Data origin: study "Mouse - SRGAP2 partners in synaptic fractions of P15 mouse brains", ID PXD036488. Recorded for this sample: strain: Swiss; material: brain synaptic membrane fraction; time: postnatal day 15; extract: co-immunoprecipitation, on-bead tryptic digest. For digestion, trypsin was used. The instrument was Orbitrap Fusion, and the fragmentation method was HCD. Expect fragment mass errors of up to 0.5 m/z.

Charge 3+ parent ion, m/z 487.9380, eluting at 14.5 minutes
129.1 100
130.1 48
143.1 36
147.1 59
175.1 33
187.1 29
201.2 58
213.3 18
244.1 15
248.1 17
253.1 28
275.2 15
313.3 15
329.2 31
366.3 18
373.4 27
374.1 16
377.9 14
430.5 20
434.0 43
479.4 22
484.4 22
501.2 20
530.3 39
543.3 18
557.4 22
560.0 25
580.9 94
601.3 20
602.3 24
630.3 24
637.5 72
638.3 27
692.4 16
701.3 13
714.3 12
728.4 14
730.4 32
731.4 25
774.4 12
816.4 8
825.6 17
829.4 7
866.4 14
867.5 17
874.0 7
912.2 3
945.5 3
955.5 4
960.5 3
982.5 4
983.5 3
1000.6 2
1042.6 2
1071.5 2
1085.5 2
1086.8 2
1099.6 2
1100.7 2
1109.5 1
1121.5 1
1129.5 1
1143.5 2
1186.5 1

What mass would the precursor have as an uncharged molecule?
Computed: 1460.792 Da. Method: (m/z − 1.00728) × 3.

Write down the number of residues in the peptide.
12 residues in total.

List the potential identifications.
KDMLNEETKILK, very strong

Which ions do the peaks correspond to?
147.1,y_1
373.4,y_3
187.1,y_3²⁺
501.2,y_4
244.1,b_2
129.1,y_1-H2O
484.4,y_4-NH3
366.3,y_6²⁺ or b_6²⁺
430.5,b_7²⁺ or y_7²⁺
602.3,y_5 or b_5
714.3,b_6-NH3 or y_6-NH3

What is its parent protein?
Fc receptor-like 5 (Fcrl5, B2RQM8), residues 327 to 338.

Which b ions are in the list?
b2.

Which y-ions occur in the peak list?
y1, y3 and y4.